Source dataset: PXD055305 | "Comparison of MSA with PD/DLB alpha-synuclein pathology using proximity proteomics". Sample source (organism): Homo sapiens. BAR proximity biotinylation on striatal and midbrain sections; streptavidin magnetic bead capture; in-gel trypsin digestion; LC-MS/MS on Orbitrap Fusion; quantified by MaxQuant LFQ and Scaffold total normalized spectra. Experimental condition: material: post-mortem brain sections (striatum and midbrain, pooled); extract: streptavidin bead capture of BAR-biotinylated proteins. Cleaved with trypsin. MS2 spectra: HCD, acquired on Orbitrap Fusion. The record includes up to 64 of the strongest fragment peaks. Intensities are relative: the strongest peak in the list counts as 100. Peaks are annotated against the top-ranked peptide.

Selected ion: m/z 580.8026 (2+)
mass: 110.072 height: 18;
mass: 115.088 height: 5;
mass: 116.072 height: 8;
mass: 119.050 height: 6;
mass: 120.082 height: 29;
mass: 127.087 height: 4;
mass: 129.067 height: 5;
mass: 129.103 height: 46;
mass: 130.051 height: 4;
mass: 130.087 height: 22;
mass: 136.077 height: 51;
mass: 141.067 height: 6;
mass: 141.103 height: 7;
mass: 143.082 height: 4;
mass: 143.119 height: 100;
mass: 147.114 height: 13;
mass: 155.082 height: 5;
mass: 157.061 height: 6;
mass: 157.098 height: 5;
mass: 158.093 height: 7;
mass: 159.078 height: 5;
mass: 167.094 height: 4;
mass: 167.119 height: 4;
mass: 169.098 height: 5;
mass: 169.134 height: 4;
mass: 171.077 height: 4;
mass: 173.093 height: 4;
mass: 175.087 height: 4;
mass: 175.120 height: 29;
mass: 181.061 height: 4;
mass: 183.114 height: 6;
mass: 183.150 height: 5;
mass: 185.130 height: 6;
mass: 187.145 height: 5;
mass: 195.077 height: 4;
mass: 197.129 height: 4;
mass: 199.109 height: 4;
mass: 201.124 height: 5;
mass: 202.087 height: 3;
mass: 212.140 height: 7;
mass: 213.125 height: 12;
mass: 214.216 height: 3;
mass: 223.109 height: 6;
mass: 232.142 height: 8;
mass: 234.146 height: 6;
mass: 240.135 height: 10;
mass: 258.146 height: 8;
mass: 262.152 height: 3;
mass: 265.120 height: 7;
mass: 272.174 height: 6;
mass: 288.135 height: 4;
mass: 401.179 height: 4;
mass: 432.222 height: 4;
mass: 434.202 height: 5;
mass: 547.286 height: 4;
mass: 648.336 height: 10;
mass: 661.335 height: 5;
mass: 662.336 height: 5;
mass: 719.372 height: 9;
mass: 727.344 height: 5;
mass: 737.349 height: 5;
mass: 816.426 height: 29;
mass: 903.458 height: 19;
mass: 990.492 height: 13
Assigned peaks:
y1-NH3	158.093
y1	175.120
b2-H2O	240.135
b2	258.146
y2	262.152
y3	434.202
y4	547.286
y5	661.335
y7	903.458
Top candidate: KELENLD[Carbamidomethyl]SR
Confidence in the match: toss-up, 40%